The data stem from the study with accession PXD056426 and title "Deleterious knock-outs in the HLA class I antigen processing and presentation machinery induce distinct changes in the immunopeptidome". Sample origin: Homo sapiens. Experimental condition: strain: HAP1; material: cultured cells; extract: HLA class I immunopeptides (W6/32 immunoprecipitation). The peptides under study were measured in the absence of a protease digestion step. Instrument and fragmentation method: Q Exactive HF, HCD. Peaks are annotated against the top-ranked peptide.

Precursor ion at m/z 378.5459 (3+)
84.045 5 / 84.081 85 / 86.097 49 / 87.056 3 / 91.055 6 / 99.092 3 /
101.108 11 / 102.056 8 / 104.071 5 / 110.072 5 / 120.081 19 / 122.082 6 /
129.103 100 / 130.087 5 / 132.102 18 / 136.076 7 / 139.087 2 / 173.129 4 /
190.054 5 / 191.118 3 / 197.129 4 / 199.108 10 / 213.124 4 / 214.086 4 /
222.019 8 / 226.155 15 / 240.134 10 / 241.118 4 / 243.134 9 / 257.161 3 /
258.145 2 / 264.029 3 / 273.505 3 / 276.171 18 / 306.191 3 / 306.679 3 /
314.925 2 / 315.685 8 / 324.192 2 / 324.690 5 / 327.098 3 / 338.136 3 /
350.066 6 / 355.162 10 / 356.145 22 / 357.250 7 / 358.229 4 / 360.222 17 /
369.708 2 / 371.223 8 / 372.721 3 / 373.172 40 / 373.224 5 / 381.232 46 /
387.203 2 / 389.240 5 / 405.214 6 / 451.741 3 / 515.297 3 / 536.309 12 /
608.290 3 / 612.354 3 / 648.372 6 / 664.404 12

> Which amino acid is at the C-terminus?
Leucine or isoleucine, symbol L/I.

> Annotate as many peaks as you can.
132.102 y1 +L, 389.240 y3 +KE, 536.309 y4 +F, 664.404 y5 +K, 381.232 y6^2 +P, 258.145 b2 +KE, 373.172 b3 +D, 243.134 y2-H2O, 324.192 y5-NH3^2, 372.721 y6-NH3^2, 240.134 b2-H2O, 241.118 b2-NH3, 355.162 b3-H2O, 356.145 b3-NH3, 101.108 a1, 226.155 internal PK, 276.171 internal KF, 373.224 internal PKF, 387.203 internal FKE-H2O, 405.214 internal FKE, 84.045 imm(E-H2O), 84.081 imm(K-NH3), 86.097 imm(L/I), 102.056 imm(E), 120.081 imm(F)

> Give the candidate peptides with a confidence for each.
KEDPKFKEL
P(correct): 0.99
Other candidates: none

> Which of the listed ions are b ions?
b2 and b3.

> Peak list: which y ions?
y1, y3, y4, y5 and y6.